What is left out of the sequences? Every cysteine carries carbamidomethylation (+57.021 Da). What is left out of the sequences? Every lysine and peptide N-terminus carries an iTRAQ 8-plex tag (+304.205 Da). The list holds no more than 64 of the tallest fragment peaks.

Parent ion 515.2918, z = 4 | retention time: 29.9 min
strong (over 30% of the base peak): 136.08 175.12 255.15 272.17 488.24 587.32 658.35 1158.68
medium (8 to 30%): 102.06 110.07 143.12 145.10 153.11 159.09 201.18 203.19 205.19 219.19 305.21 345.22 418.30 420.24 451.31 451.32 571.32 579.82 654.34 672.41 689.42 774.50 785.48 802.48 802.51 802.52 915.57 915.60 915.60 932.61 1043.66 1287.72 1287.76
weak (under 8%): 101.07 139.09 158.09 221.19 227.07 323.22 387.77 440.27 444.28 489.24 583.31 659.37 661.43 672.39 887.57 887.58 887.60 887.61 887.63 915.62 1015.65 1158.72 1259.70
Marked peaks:
b7 1158.68
y2 272.17
y4 488.24
y5 587.32
y2-NH3 255.15
y6 658.35
y1 175.12
b3^2 345.22
b8 1287.72
b4 802.51
b6 1043.66
b5 915.60
b3 689.42
imm(E) 102.06
b4-NH3 785.48
a5 887.60
y1-NH3 158.09
b3-NH3 672.39
imm(Q) 101.07
a3 661.43
Suggested sequence: RVELLQDELAVSEPR (99%)
PTMs: only the fixed ones; Elemental formula: C82[13C]7H152N25[15N]O29; Calculated monoisotopic mass: 2057.1424 Da; Precursor mass error: -2.1 ppm; Explained intensity: 56%; Cleavages seen: 11 of 14; Protein's organism: Felis catus

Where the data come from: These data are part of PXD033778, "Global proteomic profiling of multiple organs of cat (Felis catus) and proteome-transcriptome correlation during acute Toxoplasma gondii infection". The sample is from Felis catus. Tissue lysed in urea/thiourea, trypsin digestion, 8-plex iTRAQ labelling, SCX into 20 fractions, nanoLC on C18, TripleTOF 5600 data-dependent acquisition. The sample: time: 7 days post-infection. The digesting enzyme was trypsin. Note that the instrument was TripleTOF 5600.